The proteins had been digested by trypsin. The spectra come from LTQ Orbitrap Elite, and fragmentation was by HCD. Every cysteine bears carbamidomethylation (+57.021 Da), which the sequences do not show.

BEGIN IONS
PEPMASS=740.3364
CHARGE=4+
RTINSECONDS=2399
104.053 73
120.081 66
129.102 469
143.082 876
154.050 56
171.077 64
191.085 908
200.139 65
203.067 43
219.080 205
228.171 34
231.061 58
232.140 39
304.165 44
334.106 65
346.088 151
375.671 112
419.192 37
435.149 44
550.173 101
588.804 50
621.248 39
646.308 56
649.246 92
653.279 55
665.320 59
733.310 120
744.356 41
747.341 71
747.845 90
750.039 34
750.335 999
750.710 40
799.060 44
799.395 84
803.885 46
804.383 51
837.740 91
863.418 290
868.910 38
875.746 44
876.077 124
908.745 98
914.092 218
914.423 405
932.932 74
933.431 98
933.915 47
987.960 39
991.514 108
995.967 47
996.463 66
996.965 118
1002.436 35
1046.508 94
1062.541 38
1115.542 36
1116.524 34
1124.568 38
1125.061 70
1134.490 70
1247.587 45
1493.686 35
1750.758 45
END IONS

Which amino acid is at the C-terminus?
R (arginine).

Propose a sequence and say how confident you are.
  SMDDDFGVVKEEISDDNAKLPCFNGR (near certain)

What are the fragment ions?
[(104.053, "immonium M"), (120.081, "immonium F"), (191.085, "a2+"), (200.139, "AK internal"), (203.067, "SD internal"), (219.080, "b2+"), (228.171, "VK internal"), (231.061, "DD internal"), (232.140, "y2+"), (304.165, "FGV internal"), (334.106, "b3+"), (346.088, "DDD internal"), (375.671, "y6++"), (419.192, "DFGV internal"), (435.149, "DDFG internal"), (588.804, "y10++"), (646.308, "y11++"), (653.279, "y5+"), (733.310, "y6-NH3+"), (747.341, "y13++"), (747.845, "y13++ iso1"), (750.039, "y20+++"), (750.335, "y6+"), (799.060, "y21+++"), (799.395, "y21+++ iso1"), (803.885, "y14++"), (804.383, "y14++ iso1"), (863.418, "y7+"), (875.746, "y23+++"), (876.077, "y23+++ iso1"), (914.092, "y24+++"), (914.423, "y24+++ iso1"), (932.932, "y16++"), (933.431, "y16++ iso1"), (987.960, "y17-H2O++"), (991.514, "y8+"), (996.965, "y17++"), (1046.508, "y18++"), (1062.541, "y9+"), (1115.542, "y20-H2O++"), (1124.568, "y20++"), (1125.061, "y20++ iso1"), (1493.686, "y13+")]

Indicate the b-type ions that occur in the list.
b2 and b3.

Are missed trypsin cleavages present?
Total missed: 2 (after K10 and K19).